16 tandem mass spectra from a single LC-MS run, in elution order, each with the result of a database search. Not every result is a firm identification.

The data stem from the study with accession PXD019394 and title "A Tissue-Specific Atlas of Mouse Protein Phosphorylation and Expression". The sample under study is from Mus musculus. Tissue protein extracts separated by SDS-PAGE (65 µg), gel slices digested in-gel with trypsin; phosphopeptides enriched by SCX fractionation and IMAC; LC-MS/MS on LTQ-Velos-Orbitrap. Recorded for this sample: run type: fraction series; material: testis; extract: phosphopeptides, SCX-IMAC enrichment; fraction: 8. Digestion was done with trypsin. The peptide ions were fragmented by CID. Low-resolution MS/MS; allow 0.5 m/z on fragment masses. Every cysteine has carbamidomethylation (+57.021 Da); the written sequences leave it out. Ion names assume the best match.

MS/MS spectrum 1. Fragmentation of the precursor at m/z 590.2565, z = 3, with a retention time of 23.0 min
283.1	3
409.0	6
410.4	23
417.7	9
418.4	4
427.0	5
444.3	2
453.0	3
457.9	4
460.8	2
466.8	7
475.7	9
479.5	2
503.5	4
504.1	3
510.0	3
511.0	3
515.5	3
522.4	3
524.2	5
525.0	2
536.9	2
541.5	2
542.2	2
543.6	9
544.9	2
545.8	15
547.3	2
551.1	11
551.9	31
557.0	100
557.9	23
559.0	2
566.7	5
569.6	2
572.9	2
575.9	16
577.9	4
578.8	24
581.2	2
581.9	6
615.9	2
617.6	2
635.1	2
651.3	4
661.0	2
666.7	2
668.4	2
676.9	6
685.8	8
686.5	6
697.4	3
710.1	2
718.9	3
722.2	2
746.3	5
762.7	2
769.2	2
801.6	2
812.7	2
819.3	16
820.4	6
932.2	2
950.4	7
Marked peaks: 410.4 [y7²⁺], 427.0 [b9-H3PO4²⁺], 475.7 [b9²⁺ or b10-H3PO4²⁺], 511.0 [b11-H3PO4²⁺], 522.4 [y4], 551.1 [b11-H2O²⁺ or b11-NH3²⁺], 651.3 [y5], 685.8 [y12²⁺], 819.3 [y7], 820.4 [y7 isotope], 950.4 [b9]
Candidate peptides:
1. SGSS[Phospho]PPKQTPAESQCK (85%)
2. SGS[Phospho]SPPKQTPAESQCK (5%)
The fragments leave the site open.
Mods: phosphorylation on S4 | From protein: Ankyrin repeat domain 50 (Ankrd50, F7BE84) | Residues: 1276-1291 | Organism: Mus musculus

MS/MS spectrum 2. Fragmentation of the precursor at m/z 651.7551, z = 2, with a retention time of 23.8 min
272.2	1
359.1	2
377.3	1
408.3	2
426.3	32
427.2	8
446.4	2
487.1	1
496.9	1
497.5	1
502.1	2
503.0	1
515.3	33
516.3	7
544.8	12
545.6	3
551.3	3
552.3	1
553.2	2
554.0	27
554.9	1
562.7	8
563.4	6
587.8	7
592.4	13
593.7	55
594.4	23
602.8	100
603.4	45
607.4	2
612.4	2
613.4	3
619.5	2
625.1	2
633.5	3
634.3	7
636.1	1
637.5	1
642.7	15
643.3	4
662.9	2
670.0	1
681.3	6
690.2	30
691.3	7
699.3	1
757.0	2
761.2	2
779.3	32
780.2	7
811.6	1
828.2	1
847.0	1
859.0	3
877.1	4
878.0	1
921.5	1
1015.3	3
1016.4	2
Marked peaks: 408.3 [y4-H2O], 426.3 [y4], 427.2 [y4 isotope], 515.3 [b5-H3PO4], 516.3 [b5-H3PO4 isotope], 592.4 [y6-H3PO4], 602.8 [precursor-H3PO4²⁺], 613.4 [b5], 642.7 [precursor-H2O²⁺], 690.2 [y6], 691.3 [y6 isotope], 779.3 [b7-H3PO4], 780.2 [b7-H3PO4 isotope], 877.1 [b7], 878.0 [b7 isotope], 1015.3 [y9], 1016.4 [y9 isotope]
Candidate peptides:
1. MRASS[Phospho]PS[Phospho]PPGR (95%)
Mods: phosphorylation on S5 and phosphorylation on S7 | From protein: EZH inhibitory protein (Ezhip, B1B0V2) | Residues: 487-497 | Organism: Mus musculus

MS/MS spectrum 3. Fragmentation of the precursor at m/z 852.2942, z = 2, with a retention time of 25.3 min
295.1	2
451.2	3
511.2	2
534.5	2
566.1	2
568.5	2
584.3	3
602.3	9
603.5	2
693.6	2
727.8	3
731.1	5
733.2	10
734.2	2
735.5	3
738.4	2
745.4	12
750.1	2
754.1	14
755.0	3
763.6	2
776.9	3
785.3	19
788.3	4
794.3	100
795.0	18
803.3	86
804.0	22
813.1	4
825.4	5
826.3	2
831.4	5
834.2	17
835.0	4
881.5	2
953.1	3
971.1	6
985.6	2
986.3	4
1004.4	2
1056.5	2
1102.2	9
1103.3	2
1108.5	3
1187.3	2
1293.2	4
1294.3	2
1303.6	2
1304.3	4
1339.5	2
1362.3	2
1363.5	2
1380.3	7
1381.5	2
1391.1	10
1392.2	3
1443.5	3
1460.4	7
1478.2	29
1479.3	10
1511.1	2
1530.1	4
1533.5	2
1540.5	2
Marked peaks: 295.1 [b3-H2O], 451.2 [y3], 566.1 [y4], 584.3 [b6-H2O], 602.3 [b6], 603.5 [b6 isotope], 733.2 [y5], 734.2 [y5 isotope], 750.1 [y6-H3PO4], 788.3 [y13²⁺], 803.3 [precursor-H3PO4²⁺], 953.1 [b9-H2O], 971.1 [b9], 1102.2 [y8], 1103.3 [y8 isotope], 1293.2 [y11-H3PO4], 1294.3 [y11-H3PO4 isotope], 1304.3 [y10], 1380.3 [y12-H3PO4], 1381.5 [y12-H3PO4 isotope], 1391.1 [y11], 1392.2 [y11 isotope], 1460.4 [y12-H2O], 1478.2 [y12], 1479.3 [y12 isotope]
Candidate peptides:
1. KPSSSDS[Phospho]SDS[Phospho]DFER (60%)
2. KPSSSDSS[Phospho]DS[Phospho]DFER (35%)
The fragments leave the site open.
From protein: DNA topoisomerase 2-alpha (Top2a, Q01320) | Residues: 1463-1476 | Organism: Mus musculus

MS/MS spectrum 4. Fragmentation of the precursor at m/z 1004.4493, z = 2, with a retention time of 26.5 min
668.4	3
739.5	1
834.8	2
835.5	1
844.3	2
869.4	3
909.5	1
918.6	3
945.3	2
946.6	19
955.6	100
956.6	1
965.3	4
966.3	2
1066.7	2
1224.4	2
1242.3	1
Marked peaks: 668.4 [y6], 739.5 [y7], 834.8 [y16²⁺], 844.3 [b9-H3PO4], 869.4 [y17-H3PO4²⁺], 918.6 [y17²⁺], 945.3 [b10-H3PO4], 955.6 [precursor-H3PO4²⁺], 1066.7 [y10]
Candidate peptides:
1. TAS[Phospho]EGSEAETPEAPKQPAK (65%)
2. TASEGS[Phospho]EAETPEAPKQPAK (15%)
3. TASEGSEAET[Phospho]PEAPKQPAK (5%)
4. something unlisted (15%)
The fragments leave the site open.
From protein: La-related protein 7 (Larp7, Q05CL8) | Residues: 251-269 | Organism: Mus musculus

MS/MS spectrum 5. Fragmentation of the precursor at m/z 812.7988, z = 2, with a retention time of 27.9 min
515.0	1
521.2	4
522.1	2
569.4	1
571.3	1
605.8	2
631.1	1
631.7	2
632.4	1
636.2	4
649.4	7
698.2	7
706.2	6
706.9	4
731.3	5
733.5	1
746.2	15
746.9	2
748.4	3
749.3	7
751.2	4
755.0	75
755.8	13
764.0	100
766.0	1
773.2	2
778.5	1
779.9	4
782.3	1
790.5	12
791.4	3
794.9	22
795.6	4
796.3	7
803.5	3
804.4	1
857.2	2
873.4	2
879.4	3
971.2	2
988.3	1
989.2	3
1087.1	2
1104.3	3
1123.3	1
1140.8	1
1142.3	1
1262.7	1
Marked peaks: 521.2 [y4], 522.1 [y4 isotope], 636.2 [y5], 649.4 [y11-H3PO4²⁺], 698.2 [y11²⁺], 706.2 [y12-H3PO4²⁺], 746.2 [b6], 751.2 [y6], 755.0 [y12²⁺], 764.0 [precursor-H3PO4²⁺], 879.4 [y7], 989.2 [b8], 1104.3 [b9]
Candidate peptides:
1. DNSS[Phospho]FDKDDSQMR (85%)
2. DNS[Phospho]SFDKDDSQMR (15%)
The fragments leave the site open.
Mods: phosphorylation on S4 | From protein: R3H domain containing 1 (R3hdm1, E9Q9Q2) | Residues: 259-271 | Organism: Mus musculus

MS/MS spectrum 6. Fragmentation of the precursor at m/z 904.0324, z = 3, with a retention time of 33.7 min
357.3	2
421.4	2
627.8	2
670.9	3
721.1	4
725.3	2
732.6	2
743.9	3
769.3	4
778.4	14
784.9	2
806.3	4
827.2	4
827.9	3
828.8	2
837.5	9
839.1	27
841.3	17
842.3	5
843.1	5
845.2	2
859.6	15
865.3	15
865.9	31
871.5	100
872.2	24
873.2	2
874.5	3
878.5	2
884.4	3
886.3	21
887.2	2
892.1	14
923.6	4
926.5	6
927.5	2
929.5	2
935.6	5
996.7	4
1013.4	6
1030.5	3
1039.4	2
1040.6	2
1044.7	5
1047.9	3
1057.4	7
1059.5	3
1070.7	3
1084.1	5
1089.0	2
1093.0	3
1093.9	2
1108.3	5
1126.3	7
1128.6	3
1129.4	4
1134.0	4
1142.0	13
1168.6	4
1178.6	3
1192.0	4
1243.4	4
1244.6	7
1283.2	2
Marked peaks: 357.3 [y3], 627.8 [b11-H3PO4²⁺], 721.1 [b13-H3PO4²⁺], 743.9 [y15²⁺], 778.4 [b14-H3PO4²⁺], 841.3 [y9], 842.3 [y9 isotope], 843.1 [b15-H3PO4²⁺], 865.3 [y17-H2O²⁺ or y17-NH3²⁺], 871.5 [precursor-H3PO4³⁺], 886.3 [b16-H3PO4²⁺], 892.1 [b15²⁺], 1030.5 [y20-H3PO4²⁺], 1057.4 [y11], 1093.0 [b21-H3PO4²⁺], 1126.3 [b10-H3PO4], 1128.6 [b22-H3PO4²⁺], 1142.0 [b21²⁺]
Candidate peptides:
1. LS[Phospho]KSGS[Phospho]EDEMKDADESPGSGDAPLK (50%)
2. LSKS[Phospho]GS[Phospho]EDEMKDADESPGSGDAPLK (25%)
3. LS[Phospho]KS[Phospho]GSEDEMKDADESPGSGDAPLK (20%)
The fragments leave the site open.
From protein: Calmegin (Clgn, P52194) | Residues: 577-601 | Organism: Mus musculus

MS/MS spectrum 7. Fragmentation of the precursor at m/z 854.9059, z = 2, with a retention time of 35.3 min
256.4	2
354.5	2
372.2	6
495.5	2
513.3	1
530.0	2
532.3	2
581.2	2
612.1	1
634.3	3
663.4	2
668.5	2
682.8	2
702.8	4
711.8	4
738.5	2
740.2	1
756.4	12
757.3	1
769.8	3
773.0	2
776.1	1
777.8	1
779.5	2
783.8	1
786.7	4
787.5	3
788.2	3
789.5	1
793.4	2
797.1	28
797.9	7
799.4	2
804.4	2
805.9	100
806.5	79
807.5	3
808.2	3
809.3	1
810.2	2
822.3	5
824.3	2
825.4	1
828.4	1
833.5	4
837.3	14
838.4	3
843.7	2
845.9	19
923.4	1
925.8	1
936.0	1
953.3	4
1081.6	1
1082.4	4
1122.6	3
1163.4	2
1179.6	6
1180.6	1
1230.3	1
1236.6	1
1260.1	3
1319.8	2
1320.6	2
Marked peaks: 372.2 [y3], 738.5 [y7-H2O], 756.4 [y7], 757.3 [y7 isotope], 804.4 [y14²⁺], 805.9 [precursor-H3PO4²⁺], 825.4 [y8-H3PO4], 845.9 [precursor-H2O²⁺], 953.3 [b8], 1081.6 [b10-H3PO4]
Candidate peptides:
1. TWGSVVRS[Phospho]PEGTPQK (95%)
Mods: phosphorylation on S8 | From protein: Zinc finger C3HC-type protein 1 (Zc3hc1, Q80YV2) | Residues: 17-31 | Organism: Mus musculus

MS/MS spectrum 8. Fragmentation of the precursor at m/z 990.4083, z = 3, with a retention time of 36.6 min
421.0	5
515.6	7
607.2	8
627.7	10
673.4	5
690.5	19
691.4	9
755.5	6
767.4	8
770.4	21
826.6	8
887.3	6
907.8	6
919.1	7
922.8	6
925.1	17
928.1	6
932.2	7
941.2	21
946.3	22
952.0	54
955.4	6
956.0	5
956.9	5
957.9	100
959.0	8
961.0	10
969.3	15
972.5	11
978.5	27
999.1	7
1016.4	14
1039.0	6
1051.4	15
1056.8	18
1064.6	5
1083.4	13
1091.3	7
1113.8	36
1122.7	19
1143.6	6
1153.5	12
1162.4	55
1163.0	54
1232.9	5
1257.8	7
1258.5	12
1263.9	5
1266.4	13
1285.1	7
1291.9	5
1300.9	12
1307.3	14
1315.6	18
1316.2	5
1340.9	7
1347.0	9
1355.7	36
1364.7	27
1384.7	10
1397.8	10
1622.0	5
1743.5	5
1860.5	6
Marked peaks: 673.4 [y5], 770.4 [y6], 925.1 [y15-H2O²⁺], 957.9 [precursor-H3PO4³⁺], 1016.4 [b10], 1051.4 [b20-H3PO4²⁺], 1056.8 [y18²⁺], 1113.8 [y19²⁺], 1153.5 [y20-H2O²⁺], 1162.4 [y20²⁺], 1263.9 [y22²⁺], 1266.4 [b23²⁺], 1300.9 [b24-H3PO4²⁺], 1307.3 [y23²⁺], 1315.6 [y24-H3PO4²⁺], 1355.7 [y24-H2O²⁺], 1364.7 [y24²⁺], 1397.8 [b25²⁺]
Candidate peptides:
1. LQDSSDPDTGSEEEVSSRLS[Phospho]PPHS[Phospho]PR (60%)
2. LQDSSDPDTGSEEEVS[Phospho]SRLSPPHS[Phospho]PR (25%)
3. LQDSSDPDTGSEEEVSS[Phospho]RLSPPHS[Phospho]PR (10%)
The fragments leave the site open.
From protein: Rho guanine nucleotide exchange factor 2 (Arhgef2, Q60875) | Residues: 936-961 | Organism: Mus musculus

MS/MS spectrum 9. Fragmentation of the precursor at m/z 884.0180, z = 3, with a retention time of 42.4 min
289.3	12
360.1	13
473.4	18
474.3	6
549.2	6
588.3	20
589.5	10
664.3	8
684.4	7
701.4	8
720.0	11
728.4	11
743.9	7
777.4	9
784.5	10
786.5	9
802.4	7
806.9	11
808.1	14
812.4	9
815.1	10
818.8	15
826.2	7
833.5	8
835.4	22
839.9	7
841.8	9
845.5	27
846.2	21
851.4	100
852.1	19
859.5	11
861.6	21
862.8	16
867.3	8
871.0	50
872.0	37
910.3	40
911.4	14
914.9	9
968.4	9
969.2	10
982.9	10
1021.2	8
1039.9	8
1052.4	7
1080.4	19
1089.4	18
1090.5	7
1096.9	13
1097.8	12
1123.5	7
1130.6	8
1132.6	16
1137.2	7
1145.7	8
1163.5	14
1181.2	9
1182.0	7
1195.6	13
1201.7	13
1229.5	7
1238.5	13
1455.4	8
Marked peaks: 289.3 [y2], 360.1 [y3], 473.4 [y4], 474.3 [y4 isotope], 549.2 [b10-H3PO4²⁺], 588.3 [y5], 684.4 [y6-NH3], 701.4 [y6], 728.4 [y11²⁺], 812.4 [b7-H3PO4], 815.1 [b13²⁺], 833.5 [y13-H2O²⁺], 846.2 [b14-H3PO4²⁺], 851.4 [precursor-H3PO4³⁺], 861.6 [y7], 871.0 [y14²⁺], 910.3 [b7], 911.4 [b7 isotope], 969.2 [y16²⁺], 982.9 [b16-H3PO4²⁺], 1080.4 [b9], 1089.4 [b17²⁺], 1096.9 [b18-H3PO4²⁺], 1130.6 [y18²⁺], 1132.6 [b19-H3PO4²⁺], 1195.6 [b10], 1201.7 [y19-H2O²⁺], 1229.5 [b20-H2O²⁺], 1238.5 [b20²⁺], 1455.4 [y11]
Candidate peptides:
1. TECRS[Phospho]PVGLDCCNCCLDLANR (90%)
2. T[Phospho]ECRSPVGLDCCNCCLDLANR (5%)
The fragments leave the site open.
Mods: phosphorylation on S5

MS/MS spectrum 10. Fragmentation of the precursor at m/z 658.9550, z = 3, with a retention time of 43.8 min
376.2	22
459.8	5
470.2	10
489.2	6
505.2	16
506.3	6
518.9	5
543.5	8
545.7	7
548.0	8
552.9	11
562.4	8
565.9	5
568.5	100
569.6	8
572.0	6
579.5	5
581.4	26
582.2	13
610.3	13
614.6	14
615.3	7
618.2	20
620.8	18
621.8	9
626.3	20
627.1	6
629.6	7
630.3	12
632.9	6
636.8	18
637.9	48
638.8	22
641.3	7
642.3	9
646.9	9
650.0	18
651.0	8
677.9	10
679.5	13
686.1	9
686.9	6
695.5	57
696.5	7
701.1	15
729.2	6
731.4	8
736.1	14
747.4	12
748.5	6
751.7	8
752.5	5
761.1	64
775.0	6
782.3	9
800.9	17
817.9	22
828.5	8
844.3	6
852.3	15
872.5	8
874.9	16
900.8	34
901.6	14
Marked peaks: 376.2 [y4], 505.2 [y5], 506.3 [y5 isotope], 565.9 [b10-H3PO4²⁺], 581.4 [y10²⁺], 618.2 [y6], 626.3 [precursor-H3PO4³⁺], 630.3 [b11-H3PO4²⁺ or y16³⁺], 637.9 [y11²⁺], 679.5 [b11²⁺], 695.5 [y12²⁺], 701.1 [b6], 729.2 [y7-H2O], 747.4 [y7], 748.5 [y7 isotope], 761.1 [y13²⁺], 900.8 [y15²⁺ or b16²⁺]
Candidate peptides:
1. SSS[Phospho]LMDIREEELEGGSR (65%)
2. S[Phospho]SSLMDIREEELEGGSR (15%)
3. SS[Phospho]SLMDIREEELEGGSR (15%)
The fragments leave the site open.
From protein: Alsin (Als2, Q920R0) | Residues: 458-474 | Organism: Mus musculus

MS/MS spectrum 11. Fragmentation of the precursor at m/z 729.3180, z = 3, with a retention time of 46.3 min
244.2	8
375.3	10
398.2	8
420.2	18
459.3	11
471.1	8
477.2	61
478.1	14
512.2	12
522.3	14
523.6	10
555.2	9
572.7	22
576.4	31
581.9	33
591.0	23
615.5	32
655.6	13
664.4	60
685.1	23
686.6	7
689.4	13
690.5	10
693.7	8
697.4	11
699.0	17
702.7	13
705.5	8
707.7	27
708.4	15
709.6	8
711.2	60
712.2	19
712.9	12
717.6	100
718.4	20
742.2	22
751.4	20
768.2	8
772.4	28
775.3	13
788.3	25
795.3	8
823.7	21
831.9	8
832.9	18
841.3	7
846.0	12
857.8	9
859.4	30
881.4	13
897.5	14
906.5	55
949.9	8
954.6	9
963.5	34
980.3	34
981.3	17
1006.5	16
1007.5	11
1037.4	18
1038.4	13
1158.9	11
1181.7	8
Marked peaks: 244.2 [y2-NH3], 375.3 [y3], 398.2 [b4-H3PO4], 512.2 [b10²⁺], 522.3 [y4], 555.2 [b11²⁺], 591.0 [b12²⁺], 615.5 [b13-H3PO4²⁺], 664.4 [b13²⁺], 685.1 [y5], 705.5 [y13²⁺], 707.7 [b14²⁺], 751.4 [b15²⁺], 772.4 [y6], 832.9 [b16²⁺], 841.3 [y7-H2O], 846.0 [y16²⁺], 859.4 [y7], 897.5 [b17-H2O²⁺], 906.5 [b17²⁺], 954.6 [b18-H2O²⁺], 963.5 [b18²⁺], 980.3 [y19-H3PO4²⁺], 1006.5 [y8], 1007.5 [y8 isotope]
Candidate peptides:
1. KGET[Phospho]PPSGTSSAFSSYFNNK (70%)
2. KGETPPSGTS[Phospho]SAFSSYFNNK (10%)
3. KGETPPSGT[Phospho]SSAFSSYFNNK (5%)
4. KGETPPSGTSS[Phospho]AFSSYFNNK (5%)
The fragments leave the site open.
From protein: Disabled homolog 2 (Dab2, P98078) | Residues: 668-687 | Organism: Mus musculus

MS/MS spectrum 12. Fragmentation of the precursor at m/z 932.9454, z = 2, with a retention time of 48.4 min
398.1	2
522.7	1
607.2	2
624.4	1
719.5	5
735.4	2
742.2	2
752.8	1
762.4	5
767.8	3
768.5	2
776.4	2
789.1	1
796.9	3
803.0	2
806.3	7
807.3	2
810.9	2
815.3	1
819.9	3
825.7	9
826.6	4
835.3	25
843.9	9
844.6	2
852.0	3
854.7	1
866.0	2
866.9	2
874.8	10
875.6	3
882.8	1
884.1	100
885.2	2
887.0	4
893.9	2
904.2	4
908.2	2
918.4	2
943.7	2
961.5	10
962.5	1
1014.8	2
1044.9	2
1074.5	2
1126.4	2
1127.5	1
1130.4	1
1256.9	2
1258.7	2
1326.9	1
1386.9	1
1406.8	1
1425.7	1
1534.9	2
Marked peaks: 398.1 [b4-H3PO4], 806.3 [b7-H3PO4], 807.3 [b7-H3PO4 isotope], 810.9 [b14-H3PO4²⁺], 825.7 [y13²⁺], 884.1 [precursor-H3PO4²⁺], 904.2 [b7], 961.5 [y8], 962.5 [y8 isotope], 1074.5 [y9]
Candidate peptides:
1. SQS[Phospho]LKS[Phospho]IPEKFVVDK (95%)
Mods: phosphorylation on S3 and phosphorylation on S6 | From protein: Volume-regulated anion channel subunit LRRC8C (Lrrc8c, Q8R502) | Residues: 210-224 | Organism: Mus musculus

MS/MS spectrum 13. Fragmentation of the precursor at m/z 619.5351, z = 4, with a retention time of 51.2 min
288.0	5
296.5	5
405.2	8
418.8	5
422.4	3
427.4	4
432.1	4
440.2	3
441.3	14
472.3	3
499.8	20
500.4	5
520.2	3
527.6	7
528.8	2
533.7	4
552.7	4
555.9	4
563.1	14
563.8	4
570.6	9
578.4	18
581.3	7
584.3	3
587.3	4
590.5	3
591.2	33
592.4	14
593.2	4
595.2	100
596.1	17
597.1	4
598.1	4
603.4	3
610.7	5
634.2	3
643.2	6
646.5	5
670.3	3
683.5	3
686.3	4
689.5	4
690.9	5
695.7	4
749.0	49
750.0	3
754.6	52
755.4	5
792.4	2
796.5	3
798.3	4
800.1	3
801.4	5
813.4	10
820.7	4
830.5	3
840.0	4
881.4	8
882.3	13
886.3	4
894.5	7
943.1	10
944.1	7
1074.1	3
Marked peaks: 405.2 [y3], 440.2 [b4-H3PO4], 441.3 [b7-H3PO4²⁺], 499.8 [y12³⁺], 520.2 [b4-H2O], 578.4 [y9²⁺], 591.2 [y4], 592.4 [y4 isotope], 595.2 [precursor-H3PO4⁴⁺], 749.0 [y12²⁺], 754.6 [y17³⁺], 798.3 [b6], 801.4 [y6], 881.4 [b7-H3PO4], 943.1 [b15²⁺]
Candidate peptides:
1. TIRS[Phospho]PYT[Phospho]PDEPKEPIWVMR (80%)
2. T[Phospho]IRSPYT[Phospho]PDEPKEPIWVMR (15%)
The fragments leave the site open.
From protein: Amyloid-beta A4 precursor protein-binding family A member 1 (Apba1, B2RUJ5) | Residues: 369-387 | Organism: Mus musculus

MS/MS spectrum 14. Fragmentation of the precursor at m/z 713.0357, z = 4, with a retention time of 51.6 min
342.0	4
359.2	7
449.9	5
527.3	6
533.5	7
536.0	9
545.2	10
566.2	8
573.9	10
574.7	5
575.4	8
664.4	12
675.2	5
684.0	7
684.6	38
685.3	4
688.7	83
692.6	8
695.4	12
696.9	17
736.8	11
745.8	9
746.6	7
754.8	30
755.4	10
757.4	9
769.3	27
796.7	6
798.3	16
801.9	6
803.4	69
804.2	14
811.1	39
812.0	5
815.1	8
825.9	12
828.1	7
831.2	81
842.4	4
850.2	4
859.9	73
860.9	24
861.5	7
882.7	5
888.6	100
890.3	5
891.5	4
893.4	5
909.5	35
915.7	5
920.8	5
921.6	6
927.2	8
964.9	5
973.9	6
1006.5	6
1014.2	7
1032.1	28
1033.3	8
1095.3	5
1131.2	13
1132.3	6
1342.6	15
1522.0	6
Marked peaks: 536.0 [y12³⁺], 545.2 [b5], 573.9 [y13³⁺ or y14-H3PO4³⁺], 664.4 [y10²⁺], 688.7 [precursor-H3PO4⁴⁺], 696.9 [y11-H3PO4²⁺], 736.8 [y11-H2O²⁺], 745.8 [y11²⁺], 754.8 [y12-H3PO4²⁺], 798.3 [y19-H3PO4³⁺], 803.4 [y12²⁺], 811.1 [y13-H3PO4²⁺], 831.2 [y19³⁺], 859.9 [y13²⁺], 888.6 [y21³⁺], 909.5 [y14²⁺], 927.2 [b16-H3PO4²⁺], 964.9 [y15-H2O²⁺], 973.9 [y15²⁺], 1014.2 [b9-H2O], 1032.1 [b9], 1095.3 [y17²⁺], 1131.2 [b10], 1132.3 [b10 isotope]
Candidate peptides:
1. ADGDWDDQEVLDYFS[Phospho]DKES[Phospho]AKQK (55%)
2. ADGDWDDQEVLDY[Phospho]FSDKES[Phospho]AKQK (30%)
3. ADGDWDDQEVLDY[Phospho]FS[Phospho]DKESAKQK (15%)
The fragments leave the site open.
From protein: Bcl-2-associated transcription factor 1 (Bclaf1, Q8K019) | Residues: 369-391 | Organism: Mus musculus

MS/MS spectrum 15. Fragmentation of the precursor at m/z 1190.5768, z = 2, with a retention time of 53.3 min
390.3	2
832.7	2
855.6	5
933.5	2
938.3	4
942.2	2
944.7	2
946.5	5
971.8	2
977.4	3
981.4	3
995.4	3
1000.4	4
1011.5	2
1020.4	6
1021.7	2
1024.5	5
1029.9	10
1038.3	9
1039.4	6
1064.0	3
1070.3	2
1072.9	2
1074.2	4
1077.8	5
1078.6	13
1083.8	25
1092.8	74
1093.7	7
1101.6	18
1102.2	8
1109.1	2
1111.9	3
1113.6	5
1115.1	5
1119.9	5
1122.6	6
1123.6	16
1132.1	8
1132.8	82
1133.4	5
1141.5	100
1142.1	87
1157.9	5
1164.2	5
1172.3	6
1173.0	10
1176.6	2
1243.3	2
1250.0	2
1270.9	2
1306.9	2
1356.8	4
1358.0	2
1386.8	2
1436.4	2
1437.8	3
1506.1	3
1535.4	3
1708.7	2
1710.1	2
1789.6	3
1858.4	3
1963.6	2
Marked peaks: 1024.5 [b8], 1029.9 [y19-H3PO4²⁺], 1078.6 [y19²⁺], 1141.5 [precursor-H3PO4²⁺], 1356.8 [y13], 1358.0 [y13 isotope]
Candidate peptides:
1. HSS[Phospho]IS[Phospho]PVRLPLNSSLGAELSR (50%)
2. HS[Phospho]SIS[Phospho]PVRLPLNSSLGAELSR (20%)
3. something unlisted (30%)
The fragments leave the site open.

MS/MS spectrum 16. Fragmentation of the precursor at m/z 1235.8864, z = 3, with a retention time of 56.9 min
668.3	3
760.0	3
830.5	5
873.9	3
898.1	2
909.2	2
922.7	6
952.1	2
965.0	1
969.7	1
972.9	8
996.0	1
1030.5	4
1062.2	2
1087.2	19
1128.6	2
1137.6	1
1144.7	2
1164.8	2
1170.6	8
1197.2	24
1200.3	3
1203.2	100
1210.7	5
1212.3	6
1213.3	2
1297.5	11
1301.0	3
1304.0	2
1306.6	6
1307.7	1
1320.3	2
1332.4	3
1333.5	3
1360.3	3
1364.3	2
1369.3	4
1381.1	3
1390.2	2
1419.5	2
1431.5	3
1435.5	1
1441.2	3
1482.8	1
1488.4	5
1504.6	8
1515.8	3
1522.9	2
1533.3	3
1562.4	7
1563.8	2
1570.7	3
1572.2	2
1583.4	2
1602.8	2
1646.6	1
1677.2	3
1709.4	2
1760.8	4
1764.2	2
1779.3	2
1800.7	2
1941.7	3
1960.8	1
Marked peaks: 760.0 [y12²⁺], 873.9 [y14²⁺], 909.2 [b9-H2O], 972.9 [y16²⁺], 1030.5 [y17²⁺], 1087.2 [y18²⁺], 1144.7 [y19²⁺], 1203.2 [precursor-H3PO4³⁺], 1297.5 [y22-H2O²⁺], 1306.6 [y22²⁺], 1435.5 [b14-H3PO4], 1504.6 [y26²⁺], 1533.3 [b14], 1562.4 [y27²⁺], 1570.7 [y28-H3PO4²⁺], 1572.2 [b28-H2O²⁺], 1646.6 [b15], 1677.2 [y29²⁺], 1760.8 [y30²⁺], 1941.7 [b18-H2O]
Candidate peptides:
1. KGS[Phospho]DDDGGDS[Phospho]PVQDIDTPEVDLYQLQVNTLRR (90%)
Mods: phosphorylation on S3 and phosphorylation on S10 | From protein: Histone deacetylase complex subunit SAP30 (Sap30, O88574) | Residues: 129-160 | Organism: Mus musculus